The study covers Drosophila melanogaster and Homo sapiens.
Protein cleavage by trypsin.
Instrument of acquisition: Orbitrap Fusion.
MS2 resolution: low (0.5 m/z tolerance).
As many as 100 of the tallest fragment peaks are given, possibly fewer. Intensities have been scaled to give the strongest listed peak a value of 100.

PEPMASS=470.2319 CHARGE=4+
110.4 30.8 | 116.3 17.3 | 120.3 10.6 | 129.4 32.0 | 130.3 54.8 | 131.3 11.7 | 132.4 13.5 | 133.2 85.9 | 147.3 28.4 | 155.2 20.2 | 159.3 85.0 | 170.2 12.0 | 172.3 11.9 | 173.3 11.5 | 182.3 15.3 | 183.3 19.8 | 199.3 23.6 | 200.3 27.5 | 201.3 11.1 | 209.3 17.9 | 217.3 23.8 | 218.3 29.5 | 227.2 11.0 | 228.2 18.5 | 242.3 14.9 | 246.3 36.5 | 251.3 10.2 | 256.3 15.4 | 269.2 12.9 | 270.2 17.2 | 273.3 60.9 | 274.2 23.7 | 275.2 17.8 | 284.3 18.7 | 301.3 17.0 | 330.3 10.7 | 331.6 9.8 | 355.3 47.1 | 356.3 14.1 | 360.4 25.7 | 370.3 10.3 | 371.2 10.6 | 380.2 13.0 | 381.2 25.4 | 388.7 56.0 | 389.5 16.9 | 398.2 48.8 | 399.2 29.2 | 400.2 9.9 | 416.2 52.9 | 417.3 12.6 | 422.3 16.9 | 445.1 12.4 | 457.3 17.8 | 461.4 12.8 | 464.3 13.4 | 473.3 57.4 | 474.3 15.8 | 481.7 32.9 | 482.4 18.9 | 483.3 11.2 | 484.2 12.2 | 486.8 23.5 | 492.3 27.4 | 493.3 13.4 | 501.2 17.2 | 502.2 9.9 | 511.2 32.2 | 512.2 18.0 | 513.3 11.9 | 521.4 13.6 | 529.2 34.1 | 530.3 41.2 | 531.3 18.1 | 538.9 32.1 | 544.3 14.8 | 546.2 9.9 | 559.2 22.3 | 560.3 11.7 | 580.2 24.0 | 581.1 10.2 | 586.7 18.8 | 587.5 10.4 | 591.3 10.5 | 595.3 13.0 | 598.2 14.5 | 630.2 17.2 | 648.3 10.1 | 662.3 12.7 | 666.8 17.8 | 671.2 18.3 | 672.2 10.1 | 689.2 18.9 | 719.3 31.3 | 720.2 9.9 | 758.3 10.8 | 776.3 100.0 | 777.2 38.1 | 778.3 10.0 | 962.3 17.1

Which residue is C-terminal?
K (lysine).

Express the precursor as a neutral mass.
From (m/z − 1.00728) × 4 we get 1876.898 Da.

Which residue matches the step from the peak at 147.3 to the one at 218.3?
Taking the difference yields 71.0, in agreement with alanine (A), residue mass 71.0.

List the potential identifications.
QASEIC[Carbamidomethyl]INWGGGLHHAK
Assignment confidence: 99%

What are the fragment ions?
* 147.3 = y1
* 218.3 = y2
* 355.3 = y3
* 492.3 = y4
* 662.3 = y6
* 719.3 = y7
* 776.3 = y8
* 388.7 = y8^2+
* 481.7 = y9^2+
* 538.9 = y10^2+
* 595.3 = y11^2+
* 416.2 = b4
* 529.2 = b5
* 689.2 = b6
* 398.2 = b4-H2O
* 200.3 = b2 or y2-H2O
* 110.4 = imm H
* 159.3 = imm W
* 356.3 = y3 isotope
* 417.3 = b4 isotope
* 720.2 = y7 isotope
* 777.2 = y8 isotope

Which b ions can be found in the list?
b4, b5 and b6.

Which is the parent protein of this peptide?
Histone deacetylase HDAC1 (HDAC1, Q94517, Drosophila melanogaster), residues 125 to 141; the same sequence is also encoded elsewhere (other genes: 1).

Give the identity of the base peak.
You are looking at y8 at m/z 776.3, which corresponds to the last 8 residues (GGGLHHAK), charge 1+.